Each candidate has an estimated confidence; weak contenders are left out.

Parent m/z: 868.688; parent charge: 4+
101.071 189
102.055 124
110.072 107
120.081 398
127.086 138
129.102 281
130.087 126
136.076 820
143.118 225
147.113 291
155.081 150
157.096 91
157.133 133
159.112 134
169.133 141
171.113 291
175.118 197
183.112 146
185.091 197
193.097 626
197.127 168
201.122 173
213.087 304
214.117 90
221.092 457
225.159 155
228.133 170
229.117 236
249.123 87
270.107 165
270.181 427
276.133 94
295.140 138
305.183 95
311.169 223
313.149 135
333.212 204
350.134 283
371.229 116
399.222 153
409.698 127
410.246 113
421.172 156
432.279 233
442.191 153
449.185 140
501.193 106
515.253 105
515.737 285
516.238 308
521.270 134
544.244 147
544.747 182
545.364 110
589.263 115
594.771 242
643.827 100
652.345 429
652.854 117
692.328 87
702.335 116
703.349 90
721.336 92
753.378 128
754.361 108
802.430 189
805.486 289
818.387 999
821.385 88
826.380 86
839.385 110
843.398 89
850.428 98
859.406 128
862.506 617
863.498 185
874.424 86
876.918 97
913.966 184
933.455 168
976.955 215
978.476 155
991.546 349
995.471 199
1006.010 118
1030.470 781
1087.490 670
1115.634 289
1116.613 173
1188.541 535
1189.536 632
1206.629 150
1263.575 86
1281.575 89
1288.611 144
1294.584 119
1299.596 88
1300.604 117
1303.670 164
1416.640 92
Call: GLVEPVNVVDNGDGTHTVTYTPSQEGPYIVSVK
Reliability: 90%
Other contenders: -
Modified residues: none
Theoretical neutral mass: 3470.7205 Da
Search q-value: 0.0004
Protein match: Filamin-B (Flnb, Q80X90)
Residues: 1464-1496
Protein's organism: Mus musculus
Ion assignments: 136.076 imm Y, 862.506 y8, 652.345 y12++, 270.181 b3, 991.546 y9, 147.113 y1, 171.113 b2, 805.486 y7, 129.102 y1-H2O, 432.279 y4, 143.118 a2, 311.169 internal-PVN, 333.212 y3, 101.071 imm Q, 1303.670 y12, 442.191 internal-PSQE, 399.222 b4, 1206.629 y11, 295.140 internal-PSQ-H2O, 313.149 internal-PSQ, 130.087 y1-NH3, 102.055 imm E, 371.229 a4, 545.364 y5, 110.072 imm H, 643.827 y12-NH3++

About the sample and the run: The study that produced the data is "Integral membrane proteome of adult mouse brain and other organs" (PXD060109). Sample organism: Mus musculus. Experimental condition: genotype: wild type; material: bladder; extract: integral membrane fraction (carbonate-extracted); time: adult. Digestion protease: trypsin.